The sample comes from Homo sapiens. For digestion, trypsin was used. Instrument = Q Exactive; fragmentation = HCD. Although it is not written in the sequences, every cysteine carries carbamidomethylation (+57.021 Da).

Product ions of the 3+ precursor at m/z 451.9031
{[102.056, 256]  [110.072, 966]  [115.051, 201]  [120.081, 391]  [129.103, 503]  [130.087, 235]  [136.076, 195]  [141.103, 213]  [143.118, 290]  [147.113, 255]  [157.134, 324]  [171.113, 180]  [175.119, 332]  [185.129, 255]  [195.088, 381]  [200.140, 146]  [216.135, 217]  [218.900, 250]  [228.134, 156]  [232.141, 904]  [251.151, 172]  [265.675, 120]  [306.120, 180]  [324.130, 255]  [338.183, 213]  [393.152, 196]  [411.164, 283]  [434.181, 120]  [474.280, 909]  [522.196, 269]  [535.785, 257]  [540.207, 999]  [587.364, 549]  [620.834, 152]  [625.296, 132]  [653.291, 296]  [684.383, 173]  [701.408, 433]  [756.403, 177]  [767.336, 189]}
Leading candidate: HGESELNLK[GG]GR [very high, 99%]
Elemental formula: C55H92N20O20 | Monoisotopic mass: 1352.6797 Da | Explained intensity: 63% | Backbone bonds with an ion: 9 of 10 | Protein's organism: Homo sapiens | Residues the ladder does not order: H1-G2
Annotated peaks:
175.119,y1
232.141,y2
474.280,y3
587.364,y4
701.408,y5
195.088,b2
324.130,b3
411.164,b4
540.207,b5
653.291,b6
767.336,b7
684.383,y5-NH3
306.120,b3-H2O
393.152,b4-H2O
522.196,b5-H2O
625.296,a6
200.140,int. LN-CO
228.134,int. LN
102.056,immonium E
110.072,immonium H